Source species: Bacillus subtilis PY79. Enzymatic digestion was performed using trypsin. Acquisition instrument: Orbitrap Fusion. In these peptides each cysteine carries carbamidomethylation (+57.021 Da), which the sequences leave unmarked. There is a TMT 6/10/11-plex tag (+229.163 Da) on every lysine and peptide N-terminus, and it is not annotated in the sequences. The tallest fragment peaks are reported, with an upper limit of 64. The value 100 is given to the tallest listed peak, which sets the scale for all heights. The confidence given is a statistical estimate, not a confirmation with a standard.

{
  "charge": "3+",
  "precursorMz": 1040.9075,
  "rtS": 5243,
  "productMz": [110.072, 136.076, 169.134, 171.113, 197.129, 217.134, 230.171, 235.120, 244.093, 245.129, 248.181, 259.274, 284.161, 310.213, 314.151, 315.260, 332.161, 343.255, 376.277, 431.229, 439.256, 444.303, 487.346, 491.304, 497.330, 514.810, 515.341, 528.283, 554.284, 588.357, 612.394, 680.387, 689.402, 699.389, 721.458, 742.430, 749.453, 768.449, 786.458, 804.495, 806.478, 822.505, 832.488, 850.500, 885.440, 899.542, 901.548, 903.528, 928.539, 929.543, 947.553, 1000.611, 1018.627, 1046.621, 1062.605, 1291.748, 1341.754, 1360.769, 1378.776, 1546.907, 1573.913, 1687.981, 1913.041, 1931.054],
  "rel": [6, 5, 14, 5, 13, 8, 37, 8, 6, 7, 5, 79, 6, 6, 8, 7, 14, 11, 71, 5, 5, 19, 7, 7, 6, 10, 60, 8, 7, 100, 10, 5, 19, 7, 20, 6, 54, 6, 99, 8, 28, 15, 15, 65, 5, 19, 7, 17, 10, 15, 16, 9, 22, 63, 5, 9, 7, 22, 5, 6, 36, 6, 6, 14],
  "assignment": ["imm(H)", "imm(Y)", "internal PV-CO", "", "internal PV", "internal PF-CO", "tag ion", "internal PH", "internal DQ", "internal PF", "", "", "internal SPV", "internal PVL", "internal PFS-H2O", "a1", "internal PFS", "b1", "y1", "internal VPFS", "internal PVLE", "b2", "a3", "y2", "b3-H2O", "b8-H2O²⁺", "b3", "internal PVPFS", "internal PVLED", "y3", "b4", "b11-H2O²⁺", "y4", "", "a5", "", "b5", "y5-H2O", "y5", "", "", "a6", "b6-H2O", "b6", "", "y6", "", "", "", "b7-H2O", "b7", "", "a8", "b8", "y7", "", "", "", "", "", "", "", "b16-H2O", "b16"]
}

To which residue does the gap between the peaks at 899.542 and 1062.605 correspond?
gap=163.063; residue=tyrosine (Y); residue mass=163.063

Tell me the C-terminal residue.
Lysine (K)

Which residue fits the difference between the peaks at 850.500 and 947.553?
A residue mass of 97.053, that of proline (P), matches the observed gap of 97.053.

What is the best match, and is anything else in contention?
1) ITAPHTPVPFSPVLEDQYLPTPDK, 0.99

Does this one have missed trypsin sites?
Missed cleavages: none.

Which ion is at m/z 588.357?
Peak m/z 588.357 -> y3: the last 3 residues (PDK), charge 1+.

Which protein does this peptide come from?
Acetoin:2,6-dichlorophenolindophenol oxidoreductase subunit beta (acoB, O34591), residues 304 to 327.